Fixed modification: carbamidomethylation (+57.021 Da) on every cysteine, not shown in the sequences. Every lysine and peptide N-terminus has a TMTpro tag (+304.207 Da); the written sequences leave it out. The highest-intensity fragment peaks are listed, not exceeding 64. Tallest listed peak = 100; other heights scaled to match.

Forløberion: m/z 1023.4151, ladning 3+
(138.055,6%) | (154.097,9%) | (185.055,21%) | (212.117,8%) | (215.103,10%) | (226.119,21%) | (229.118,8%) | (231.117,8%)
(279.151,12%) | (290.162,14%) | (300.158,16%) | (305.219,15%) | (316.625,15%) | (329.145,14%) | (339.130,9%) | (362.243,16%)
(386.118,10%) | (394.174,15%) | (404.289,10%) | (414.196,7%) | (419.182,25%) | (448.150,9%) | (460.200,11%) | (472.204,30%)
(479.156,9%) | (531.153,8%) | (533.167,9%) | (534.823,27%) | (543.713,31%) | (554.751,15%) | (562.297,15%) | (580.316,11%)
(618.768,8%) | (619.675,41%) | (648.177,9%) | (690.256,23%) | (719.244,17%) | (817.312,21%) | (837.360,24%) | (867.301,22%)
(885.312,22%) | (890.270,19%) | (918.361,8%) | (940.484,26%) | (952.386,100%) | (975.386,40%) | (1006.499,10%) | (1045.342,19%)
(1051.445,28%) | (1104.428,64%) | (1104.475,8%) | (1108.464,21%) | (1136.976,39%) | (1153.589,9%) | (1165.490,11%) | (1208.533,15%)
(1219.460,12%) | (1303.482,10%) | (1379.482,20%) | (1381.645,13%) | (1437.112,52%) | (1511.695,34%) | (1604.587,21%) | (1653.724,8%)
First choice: PCDCDVGGALDPQCDEGTGQCHCR (confidence 99%)
Modified residues: only the fixed ones
Intensity explained: 42%
Bond coverage: 15 of 23
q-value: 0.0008
Protein: Laminin subunit beta-2 (LAMB2, P55268)
Residues: 521-544
Taxon: Homo sapiens
Neutral mass: 3067.223 Da
Order taken from the database: P1-C2, D3-C4, A9-D11, P12-Q13, G19-Q20, H22-R24
Fragment annotation:
472.204 y3
316.625 y4²⁺
817.312 y6
918.361 y7
975.386 y8
1104.428 y9
1219.460 y10
1379.482 y11
690.256 y11²⁺
1604.587 y13
562.297 b2
837.360 b4
952.386 b5
1051.445 b6
1108.464 b7
1165.490 b8
543.713 y9-H2O²⁺
329.145 internal DVGG
533.167 internal QCDE

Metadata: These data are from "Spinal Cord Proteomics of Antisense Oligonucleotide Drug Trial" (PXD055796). Sample: Homo sapiens. Sample conditions: run type: fraction series; material: spinal cord tissue; extract: high-pH reversed-phase peptide fraction; fraction: 23. The proteins had been digested by trypsin. Note that the data were acquired on Orbitrap Astral with HCD fragmentation.